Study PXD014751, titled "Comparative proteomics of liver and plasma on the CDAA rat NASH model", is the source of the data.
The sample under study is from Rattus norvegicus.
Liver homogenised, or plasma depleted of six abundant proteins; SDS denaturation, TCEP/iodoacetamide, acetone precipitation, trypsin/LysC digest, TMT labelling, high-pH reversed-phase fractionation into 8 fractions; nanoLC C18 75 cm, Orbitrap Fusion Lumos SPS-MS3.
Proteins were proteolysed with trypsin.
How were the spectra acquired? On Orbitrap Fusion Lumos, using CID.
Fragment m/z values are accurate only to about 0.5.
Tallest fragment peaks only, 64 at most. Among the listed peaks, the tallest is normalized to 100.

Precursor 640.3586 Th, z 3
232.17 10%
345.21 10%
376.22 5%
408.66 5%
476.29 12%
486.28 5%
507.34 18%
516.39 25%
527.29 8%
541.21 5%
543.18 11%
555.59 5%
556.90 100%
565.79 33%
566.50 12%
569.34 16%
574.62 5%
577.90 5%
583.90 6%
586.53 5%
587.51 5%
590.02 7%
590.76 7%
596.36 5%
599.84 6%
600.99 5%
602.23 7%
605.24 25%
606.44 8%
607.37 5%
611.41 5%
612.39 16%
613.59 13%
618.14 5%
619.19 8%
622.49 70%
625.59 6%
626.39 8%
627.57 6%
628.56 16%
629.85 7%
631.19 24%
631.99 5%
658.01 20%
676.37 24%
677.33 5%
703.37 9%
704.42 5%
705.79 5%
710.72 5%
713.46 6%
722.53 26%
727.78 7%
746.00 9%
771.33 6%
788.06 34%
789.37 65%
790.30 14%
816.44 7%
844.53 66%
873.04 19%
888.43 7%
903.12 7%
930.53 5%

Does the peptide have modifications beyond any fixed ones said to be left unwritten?
Yes (a TMT 6/10/11-plex tag on the N-terminus).

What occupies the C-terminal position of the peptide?
R, that is, arginine.

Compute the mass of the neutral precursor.
Neutral mass: 1918.054 Da; formula: (m/z − 1.00728) × 3.

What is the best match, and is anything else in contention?
(tmt)-AMGTLLNTVIAEMIGR - 0.99

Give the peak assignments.
y2+ 232.17
y3+ 345.21
y4+ 476.29
y5+ 605.24
y6+ 676.37
y7+ 789.37
y8+ 888.43
b5+ 703.37
b6+ 816.44
b7+ 930.53
b8++ 516.39
b9++ 565.79
b10++ 622.49
b11++ 658.01
b12++ 722.53
b13++ 788.06
b14++ 844.53
b15++ 873.04
b8-H2O++ 507.34
b9-H2O++ 556.90
y6+ iso1 677.33
b5+ iso1 704.42
y7+ iso1 790.30

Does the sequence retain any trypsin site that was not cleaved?
No.

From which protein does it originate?
Centromere/kinetochore protein zw10 homolog (Zw10, Q4V8C2), residues 650 to 665.

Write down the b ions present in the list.
b5, b6, b7, b8, b9, b10, b11, b12, b13, b14 and b15.